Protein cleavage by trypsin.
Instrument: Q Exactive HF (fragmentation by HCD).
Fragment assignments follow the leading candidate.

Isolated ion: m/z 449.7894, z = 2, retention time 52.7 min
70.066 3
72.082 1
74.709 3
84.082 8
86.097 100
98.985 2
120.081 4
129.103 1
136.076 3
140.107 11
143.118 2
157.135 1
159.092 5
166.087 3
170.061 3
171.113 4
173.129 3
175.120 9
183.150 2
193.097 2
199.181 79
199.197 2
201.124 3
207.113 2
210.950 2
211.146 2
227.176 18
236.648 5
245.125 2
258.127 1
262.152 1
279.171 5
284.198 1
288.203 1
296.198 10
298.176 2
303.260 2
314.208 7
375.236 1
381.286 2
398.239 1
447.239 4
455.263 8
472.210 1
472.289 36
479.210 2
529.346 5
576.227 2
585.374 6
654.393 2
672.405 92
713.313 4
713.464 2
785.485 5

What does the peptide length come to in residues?
8 residues in total.

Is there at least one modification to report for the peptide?
Nope.

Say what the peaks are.
ion	m/z
imm(P)	70.066
imm(L/I)	86.097
int(IS-CO)	173.129
y_1	175.120
int(LP-CO)	183.150
a_2	199.181
int(IS)	201.124
int(LP)	211.146
b_2	227.176
y_4++	236.648
y_2-NH3	245.125
y_2	262.152
b_3-H2O	296.198
int(SLP)	298.176
b_3	314.208
y_3	375.236
y_4-NH3	455.263
y_4	472.289
y_5	585.374
y_6-H2O	654.393
y_6	672.405
y_7	785.485

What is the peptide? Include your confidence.
#1 LISLPLSR: very high

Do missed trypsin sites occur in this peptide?
Zero.

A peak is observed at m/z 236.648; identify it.
The peak at m/z 236.648 is the ion y_4++, which here means the last 4 residues (PLSR), charge 2+.

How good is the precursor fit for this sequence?
m/z calculated: 449.7897. Resulting error: -0.6 ppm.

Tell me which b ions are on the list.
b2 and b3.